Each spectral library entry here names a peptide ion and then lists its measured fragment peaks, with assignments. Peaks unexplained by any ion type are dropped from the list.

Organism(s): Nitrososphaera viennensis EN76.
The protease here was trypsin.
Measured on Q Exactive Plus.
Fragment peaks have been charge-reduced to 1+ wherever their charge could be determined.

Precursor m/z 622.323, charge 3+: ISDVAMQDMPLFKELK
129.102	29	y1-18
130.086	6	y1-17
143.118	6	VA-28 internal
147.113	27	y1
171.113	4	VA internal
173.129	65	a2
187.108	29	DV-28 internal
201.123	43	b2
203.066	6	SD internal
215.102	32	DV internal
244.093	30	QD internal
260.106	9	MQ internal
260.197	21	y2
284.124	4	SDV-18 internal
286.140	31	DVA internal
298.140	24	b3-18
302.135	52	SDV internal
316.150	37	b3
358.214	5	PLF internal
371.230	7	y3-18
373.172	38	SDVA internal
375.134	29	MQD internal
389.241	4	y3
437.772	4	y7^2
446.171	8	AMQD internal
486.307	9	PLFK internal
517.334	20	y4
616.327	6	parent-18^3
664.405	15	y5
690.360	4	y11^2
777.497	4	y6
874.541	100	y7
1005.581	29	y8
1120.606	65	y9
1231.645	12	y10-17
1248.664	36	y10
1379.713	21	y11
1450.744	13	y12
Confidence: secure

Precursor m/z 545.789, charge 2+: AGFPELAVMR
86.097	12	L/I immonium
120.081	100	F immonium
129.065	2	b2
175.119	5	y1
199.108	11	PE-28 internal
227.103	16	PE internal
276.135	2	b3
306.158	2	y2
340.186	3	PEL internal
405.225	2	y3
476.266	15	y4
589.350	21	y5
718.386	10	y6
815.443	75	y7
Confidence: secure

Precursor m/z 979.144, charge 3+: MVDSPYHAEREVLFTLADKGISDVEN
201.122	5	IS internal
203.121	100	a2
229.119	4	EV internal
231.116	34	b2
244.093	49	y2-18
262.102	36	y2
302.135	9	VDS internal
346.145	16	b3
431.177	8	SDVE internal
433.177	5	b4
658.292	17	b11^2
707.819	20	b12^2
764.363	32	b13^2
837.886	9	b14^2
861.432	6	y8
879.412	6	b15-18^2
1030.467	6	y10-17
1047.510	12	y10
1160.594	8	y11
1230.623	5	b22^2
1261.628	10	y12
1353.167	7	y24^2
1408.700	8	y13
1414.638	8	b12
2575.250	24	b23
Confidence: secure